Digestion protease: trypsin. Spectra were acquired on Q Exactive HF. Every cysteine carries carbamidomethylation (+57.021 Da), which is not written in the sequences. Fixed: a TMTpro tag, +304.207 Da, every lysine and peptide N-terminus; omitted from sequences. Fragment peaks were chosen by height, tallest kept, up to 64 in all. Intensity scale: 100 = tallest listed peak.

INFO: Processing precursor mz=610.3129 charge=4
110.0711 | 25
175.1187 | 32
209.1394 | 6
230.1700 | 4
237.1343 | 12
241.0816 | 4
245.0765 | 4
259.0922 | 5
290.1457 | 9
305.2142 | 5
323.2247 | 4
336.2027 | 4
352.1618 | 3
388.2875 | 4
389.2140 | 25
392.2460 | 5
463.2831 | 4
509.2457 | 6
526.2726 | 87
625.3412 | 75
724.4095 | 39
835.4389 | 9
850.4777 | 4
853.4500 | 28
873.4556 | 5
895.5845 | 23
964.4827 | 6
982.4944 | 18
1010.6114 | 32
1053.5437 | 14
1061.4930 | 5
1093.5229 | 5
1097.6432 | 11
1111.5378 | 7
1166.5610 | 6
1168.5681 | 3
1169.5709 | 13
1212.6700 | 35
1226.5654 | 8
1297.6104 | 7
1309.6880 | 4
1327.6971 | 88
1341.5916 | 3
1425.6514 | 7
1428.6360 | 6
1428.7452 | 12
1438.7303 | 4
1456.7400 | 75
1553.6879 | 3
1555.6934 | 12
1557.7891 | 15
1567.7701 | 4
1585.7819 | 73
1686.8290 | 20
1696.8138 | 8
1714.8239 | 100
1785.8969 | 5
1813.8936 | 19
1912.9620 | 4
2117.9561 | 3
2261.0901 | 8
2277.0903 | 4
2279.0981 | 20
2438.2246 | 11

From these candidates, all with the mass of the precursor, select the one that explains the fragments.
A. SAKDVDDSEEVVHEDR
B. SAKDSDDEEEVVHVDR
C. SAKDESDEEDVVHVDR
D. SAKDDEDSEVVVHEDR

B; SAKDSDDEEEVVHVDR. Matched b and y ions stand at 7 for A, 23 for B, 14 for C and 11 for D.

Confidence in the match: 99%
Marked peaks: 110.0711 (Imm-H); 175.1187 (y(1)); 209.1394 (internal-VH-CO); 237.1343 (internal-VH); 241.0816 (internal-EE-H2O); 245.0765 (internal-DE); 259.0922 (internal-EE); 290.1457 (y(2)); 305.2142 (tag ion); 336.2027 (internal-VVH); 352.1618 (internal-HVD); 389.2140 (y(3)); 392.2460 (b(1)); 463.2831 (b(2)); 509.2457 (y(4)-NH3); 526.2726 (y(4)); 625.3412 (y(5)); 724.4095 (y(6)); 835.4389 (y(7)-H2O); 853.4500 (y(7)); 895.5845 (b(3)); 964.4827 (y(8)-H2O); 982.4944 (y(8)); 1010.6114 (b(4)); 1093.5229 (y(9)-H2O); 1097.6432 (b(5)); 1111.5378 (y(9)); 1212.6700 (b(6)); 1226.5654 (y(10)); 1309.6880 (b(7)-H2O); 1327.6971 (b(7)); 1341.5916 (y(11)); 1428.7452 (a(8)); 1438.7303 (b(8)-H2O); 1456.7400 (b(8)); 1557.7891 (a(9)); 1567.7701 (b(9)-H2O); 1585.7819 (b(9)); 1686.8290 (a(10)); 1696.8138 (b(10)-H2O); 1714.8239 (b(10)); 1785.8969 (a(11)); 1813.8936 (b(11)); 1912.9620 (b(12)); 2438.2246 (precursor)